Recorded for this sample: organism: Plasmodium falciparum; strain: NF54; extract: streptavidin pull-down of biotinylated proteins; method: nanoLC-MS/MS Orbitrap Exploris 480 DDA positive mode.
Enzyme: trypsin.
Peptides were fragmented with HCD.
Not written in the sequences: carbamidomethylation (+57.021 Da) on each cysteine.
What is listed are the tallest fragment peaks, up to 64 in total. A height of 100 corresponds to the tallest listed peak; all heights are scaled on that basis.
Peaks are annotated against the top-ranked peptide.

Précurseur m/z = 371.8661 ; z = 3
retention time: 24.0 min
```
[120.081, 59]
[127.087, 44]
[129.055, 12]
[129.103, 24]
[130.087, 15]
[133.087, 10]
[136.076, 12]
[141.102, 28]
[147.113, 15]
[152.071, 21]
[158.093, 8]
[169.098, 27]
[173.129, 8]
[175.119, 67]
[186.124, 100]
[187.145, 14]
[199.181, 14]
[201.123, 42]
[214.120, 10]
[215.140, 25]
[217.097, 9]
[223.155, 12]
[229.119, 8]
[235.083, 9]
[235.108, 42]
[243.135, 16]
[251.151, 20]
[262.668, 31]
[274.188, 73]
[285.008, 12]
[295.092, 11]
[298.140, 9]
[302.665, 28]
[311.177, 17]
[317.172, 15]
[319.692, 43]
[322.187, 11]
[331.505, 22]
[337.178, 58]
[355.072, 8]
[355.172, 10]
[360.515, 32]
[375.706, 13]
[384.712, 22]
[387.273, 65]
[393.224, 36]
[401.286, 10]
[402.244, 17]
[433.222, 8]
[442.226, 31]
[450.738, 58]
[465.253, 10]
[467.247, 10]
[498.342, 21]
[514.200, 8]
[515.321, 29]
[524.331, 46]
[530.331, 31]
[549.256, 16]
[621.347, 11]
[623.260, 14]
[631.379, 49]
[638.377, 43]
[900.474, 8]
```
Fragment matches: {"imm F": 120.081, "y(1)-NH3": 158.093, "y(1)": 175.119, "a(2)": 186.124, "b(2)": 214.120, "internal HI-CO": 223.155, "internal HI": 251.151, "y(4)^2": 262.668, "y(2)": 274.188, "y(5)-NH3^2": 311.177, "y(5)^2": 319.692, "y(6)-NH3^2": 384.712, "y(3)": 387.273, "y(6)^2": 393.224, "y(7)-NH3^2": 442.226, "y(7)^2": 450.738, "y(4)": 524.331, "y(5)-NH3": 621.347, "y(5)": 638.377, "y(7)": 900.474}
Sequences that fit:
* NVDFNHIVR | very high
Mods: none
Precursor mass error: +3.4 ppm
Matched intensity: 47%
Bonds covered: 7 of 8
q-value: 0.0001
Residues the ladder does not order: N1-V2